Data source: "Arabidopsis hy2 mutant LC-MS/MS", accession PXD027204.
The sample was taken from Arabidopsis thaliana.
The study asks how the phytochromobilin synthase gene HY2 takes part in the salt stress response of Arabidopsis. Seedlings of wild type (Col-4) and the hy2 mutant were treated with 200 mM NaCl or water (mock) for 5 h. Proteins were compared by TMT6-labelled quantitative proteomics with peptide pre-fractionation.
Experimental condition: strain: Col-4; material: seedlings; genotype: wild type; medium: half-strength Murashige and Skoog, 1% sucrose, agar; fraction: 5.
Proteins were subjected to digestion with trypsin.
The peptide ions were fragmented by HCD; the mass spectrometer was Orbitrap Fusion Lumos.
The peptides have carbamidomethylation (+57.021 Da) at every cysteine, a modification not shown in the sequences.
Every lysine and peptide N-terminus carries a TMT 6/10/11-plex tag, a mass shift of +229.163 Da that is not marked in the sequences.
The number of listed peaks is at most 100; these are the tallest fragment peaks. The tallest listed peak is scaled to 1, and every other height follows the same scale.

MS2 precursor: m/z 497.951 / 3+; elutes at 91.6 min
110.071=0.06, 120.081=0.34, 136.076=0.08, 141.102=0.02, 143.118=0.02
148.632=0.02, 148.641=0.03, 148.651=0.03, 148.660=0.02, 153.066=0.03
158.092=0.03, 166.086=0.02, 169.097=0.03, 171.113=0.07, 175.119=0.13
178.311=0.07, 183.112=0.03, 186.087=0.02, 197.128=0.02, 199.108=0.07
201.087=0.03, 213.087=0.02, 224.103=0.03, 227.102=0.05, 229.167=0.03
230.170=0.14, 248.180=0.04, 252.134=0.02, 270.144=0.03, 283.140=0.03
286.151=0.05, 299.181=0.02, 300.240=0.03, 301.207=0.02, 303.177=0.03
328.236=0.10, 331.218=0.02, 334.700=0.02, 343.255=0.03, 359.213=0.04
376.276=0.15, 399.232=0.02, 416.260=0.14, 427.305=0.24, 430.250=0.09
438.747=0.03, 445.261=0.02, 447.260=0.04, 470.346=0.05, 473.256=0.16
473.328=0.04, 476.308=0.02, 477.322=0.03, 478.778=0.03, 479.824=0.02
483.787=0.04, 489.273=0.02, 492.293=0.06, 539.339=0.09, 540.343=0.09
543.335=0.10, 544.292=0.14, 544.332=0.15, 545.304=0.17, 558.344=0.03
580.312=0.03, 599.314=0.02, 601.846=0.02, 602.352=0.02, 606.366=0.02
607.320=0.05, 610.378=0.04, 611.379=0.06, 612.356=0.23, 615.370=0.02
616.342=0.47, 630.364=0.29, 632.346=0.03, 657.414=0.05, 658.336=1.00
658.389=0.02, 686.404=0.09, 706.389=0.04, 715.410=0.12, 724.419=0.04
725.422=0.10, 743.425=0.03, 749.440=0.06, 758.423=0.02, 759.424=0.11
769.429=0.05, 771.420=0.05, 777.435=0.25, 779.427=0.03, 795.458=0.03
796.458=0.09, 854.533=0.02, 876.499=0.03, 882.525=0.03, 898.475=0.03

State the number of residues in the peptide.
A total of 11 residues.

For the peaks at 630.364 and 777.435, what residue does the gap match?
A gap of 147.071 fits phenylalanine (F), residue mass 147.068.

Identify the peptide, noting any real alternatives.
EALSFVAELQR
How sure: very strong, 99%
Lower-ranked matches: -

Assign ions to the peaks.
y1 175.119; y2 303.177; y3 416.260; y4 545.304; y5 616.342; y6 715.410; b1 359.213; b2 430.250; b3 543.335; b4 630.364; b5 777.435; b6 876.499; y1-NH3 158.092; y2-NH3 286.151; y3-NH3 399.232; y5-NH3 599.314; b4-H2O 612.356; b5-H2O 759.424; a1 331.218; a5 749.440; internal LSFV 447.260; imm F 120.081; tag ion 230.170

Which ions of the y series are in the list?
y1, y2, y3, y4, y5 and y6.

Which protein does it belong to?
Malate synthase (MLS, Q9LZC3), residues 38 to 48.

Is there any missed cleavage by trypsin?
No site was missed.